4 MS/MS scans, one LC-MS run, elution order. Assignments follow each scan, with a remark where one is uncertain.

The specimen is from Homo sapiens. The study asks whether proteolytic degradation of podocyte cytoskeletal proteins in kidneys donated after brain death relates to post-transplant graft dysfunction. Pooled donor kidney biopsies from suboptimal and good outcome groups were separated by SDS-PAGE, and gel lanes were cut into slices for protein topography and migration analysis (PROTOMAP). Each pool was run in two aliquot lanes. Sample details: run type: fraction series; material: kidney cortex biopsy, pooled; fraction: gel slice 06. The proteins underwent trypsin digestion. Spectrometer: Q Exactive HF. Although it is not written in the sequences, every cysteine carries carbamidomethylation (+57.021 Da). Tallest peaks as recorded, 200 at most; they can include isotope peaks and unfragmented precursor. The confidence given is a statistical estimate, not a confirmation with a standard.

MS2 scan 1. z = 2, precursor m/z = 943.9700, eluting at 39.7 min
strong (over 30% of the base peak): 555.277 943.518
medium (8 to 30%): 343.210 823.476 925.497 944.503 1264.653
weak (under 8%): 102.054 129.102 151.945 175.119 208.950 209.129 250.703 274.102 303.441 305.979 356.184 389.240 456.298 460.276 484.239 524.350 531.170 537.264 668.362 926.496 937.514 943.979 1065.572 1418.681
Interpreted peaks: no ion series assigned
Suggested sequence: unassigned

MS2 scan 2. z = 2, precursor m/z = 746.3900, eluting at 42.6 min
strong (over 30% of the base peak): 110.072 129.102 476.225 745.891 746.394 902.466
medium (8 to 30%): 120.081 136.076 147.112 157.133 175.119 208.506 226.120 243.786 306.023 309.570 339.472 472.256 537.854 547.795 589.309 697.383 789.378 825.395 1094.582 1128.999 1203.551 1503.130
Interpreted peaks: no ion series assigned
Suggested sequence: none found

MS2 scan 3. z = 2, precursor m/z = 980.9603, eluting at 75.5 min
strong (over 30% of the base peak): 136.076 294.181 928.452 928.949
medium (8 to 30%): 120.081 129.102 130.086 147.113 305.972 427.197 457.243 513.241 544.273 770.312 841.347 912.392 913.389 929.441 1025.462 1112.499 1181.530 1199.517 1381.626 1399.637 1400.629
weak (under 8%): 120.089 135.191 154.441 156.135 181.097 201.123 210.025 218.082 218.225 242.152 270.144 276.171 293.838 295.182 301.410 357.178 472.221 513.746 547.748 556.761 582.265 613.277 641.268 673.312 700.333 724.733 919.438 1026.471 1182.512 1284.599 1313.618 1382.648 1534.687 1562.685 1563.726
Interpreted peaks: no ion series assigned
Suggested sequence: unknown

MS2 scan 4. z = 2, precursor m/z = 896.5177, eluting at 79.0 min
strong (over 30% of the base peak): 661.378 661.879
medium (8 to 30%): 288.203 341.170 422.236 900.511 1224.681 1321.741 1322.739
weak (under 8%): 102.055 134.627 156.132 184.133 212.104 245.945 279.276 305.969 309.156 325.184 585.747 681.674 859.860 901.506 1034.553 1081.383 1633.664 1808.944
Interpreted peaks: no ion series assigned
Suggested sequence: unknown